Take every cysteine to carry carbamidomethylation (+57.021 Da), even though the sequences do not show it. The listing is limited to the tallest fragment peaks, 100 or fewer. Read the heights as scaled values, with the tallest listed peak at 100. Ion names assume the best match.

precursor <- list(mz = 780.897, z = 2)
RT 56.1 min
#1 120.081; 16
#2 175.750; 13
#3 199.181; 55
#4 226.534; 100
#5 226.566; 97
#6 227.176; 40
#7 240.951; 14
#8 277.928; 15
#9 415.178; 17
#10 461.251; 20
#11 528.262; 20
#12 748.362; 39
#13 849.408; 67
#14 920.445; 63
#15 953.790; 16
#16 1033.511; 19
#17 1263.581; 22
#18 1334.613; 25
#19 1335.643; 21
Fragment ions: y4 (461.251); y7 +ATD (748.362); y8 +T (849.408); y9 +A (920.445); y10 +L (1033.511); y12 +DD (1263.581); y13 +A (1334.613); b2 +LL (227.176); b5 +ADD (528.262); a2 (199.181)
Candidate peptides:
* LLADDLATATDSAQR - 99%
Mods: none | Formula: C64H109N19O26 | Cleavages seen: 7 of 14 | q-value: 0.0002 | Protein: DUF985 domain-containing protein (FOMPIDRAFT_1055848, S8DLE7) | Location: 129-143 | Stretches of unproven order: A9-D11, S12-R15

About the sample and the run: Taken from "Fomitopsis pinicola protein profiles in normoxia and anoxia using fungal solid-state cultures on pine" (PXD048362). This sample is of Fomitopsis pinicola origin. Proteins were proteolysed with trypsin. Data were collected on Orbitrap Exploris 480.